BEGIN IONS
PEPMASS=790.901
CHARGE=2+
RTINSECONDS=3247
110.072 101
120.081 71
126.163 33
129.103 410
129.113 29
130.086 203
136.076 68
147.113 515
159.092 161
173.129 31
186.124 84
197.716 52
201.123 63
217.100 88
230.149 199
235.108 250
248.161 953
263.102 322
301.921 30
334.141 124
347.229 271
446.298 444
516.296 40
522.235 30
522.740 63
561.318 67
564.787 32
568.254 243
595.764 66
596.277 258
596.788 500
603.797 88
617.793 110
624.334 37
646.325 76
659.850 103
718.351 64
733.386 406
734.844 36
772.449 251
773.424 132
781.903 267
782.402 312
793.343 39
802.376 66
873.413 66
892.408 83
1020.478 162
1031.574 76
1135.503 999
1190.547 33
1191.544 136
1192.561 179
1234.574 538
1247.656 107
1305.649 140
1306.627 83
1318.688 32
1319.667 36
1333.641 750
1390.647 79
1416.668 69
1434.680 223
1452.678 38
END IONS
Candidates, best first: {"DFASESRVQDVVTK": "98%"}
Modifications: none | Elemental formula: C67H109N19O25 | Monoisotopic mass: 1579.7842 Da | Matched intensity: 75% | Cleavages seen: 11 of 13 | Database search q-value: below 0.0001 | Protein match: Heat shock protein 75 kDa, mitochondrial (Trap1, Q9CQN1) | Order taken from the database: S4-E5, S6-R7
Fragment ions: 120.081 -> imm. F | 129.103 -> y1-H2O | 129.113 -> imm. R | 130.086 -> y1-NH3 | 147.113 -> y1 | 173.129 -> int(VT-CO) | 201.123 -> int(VT) | 230.149 -> y2-H2O | 235.108 -> a2 | 248.161 -> y2 | 263.102 -> b2 | 334.141 -> b3 | 347.229 -> y3 | 446.298 -> y4 | 516.296 -> y9^2+ | 561.318 -> y5 | 568.254 -> b10^2+ | 617.793 -> b11^2+ | 624.334 -> y11^2+ | 659.850 -> y12^2+ | 733.386 -> y13^2+ | 781.903 -> prec-H2O^2+ | 782.402 -> prec-H2O^2+ 13C | 793.343 -> b7 | 892.408 -> b8 | 1020.478 -> b9 | 1031.574 -> y9 | 1135.503 -> b10 | 1234.574 -> b11 | 1247.656 -> y11 | 1305.649 -> a12 | 1318.688 -> y12 | 1333.641 -> b12 | 1416.668 -> b13-H2O | 1434.680 -> b13

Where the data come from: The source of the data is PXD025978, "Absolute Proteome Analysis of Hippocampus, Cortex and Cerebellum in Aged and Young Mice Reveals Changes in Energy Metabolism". Derived from Mus musculus. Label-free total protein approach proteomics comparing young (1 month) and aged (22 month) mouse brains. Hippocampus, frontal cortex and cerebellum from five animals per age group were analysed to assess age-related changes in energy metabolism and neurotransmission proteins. Recorded for this sample: strain: C57BL/10J; extract: SDS lysate, MED FASP LysC and trypsin digest. The proteins underwent trypsin digestion. Spectra were recorded on Q Exactive HF using HCD fragmentation.